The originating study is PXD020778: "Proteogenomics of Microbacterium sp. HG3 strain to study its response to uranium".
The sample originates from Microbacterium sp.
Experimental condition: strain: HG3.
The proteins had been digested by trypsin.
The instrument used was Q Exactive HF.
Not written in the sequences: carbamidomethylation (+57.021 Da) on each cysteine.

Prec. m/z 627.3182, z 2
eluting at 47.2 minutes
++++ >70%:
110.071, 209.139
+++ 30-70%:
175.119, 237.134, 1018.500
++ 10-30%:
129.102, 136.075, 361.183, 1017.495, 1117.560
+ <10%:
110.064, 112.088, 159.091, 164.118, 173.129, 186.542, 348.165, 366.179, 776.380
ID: HVEILWDGER - 0.90
Formula: C56H84N16O17
Matched intensity: 68%
Cleavages seen: 4 of 9
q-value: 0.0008
Residues the ladder does not order: H1-V2, I4-D7, G8-E9
Annotated peaks:
175.119	y1
361.183	y3
1017.495	y8
237.134	b2
366.179	b3
348.165	b3-H2O
209.139	a2
110.071	immonium H
112.088	immonium R-NH3
159.091	immonium W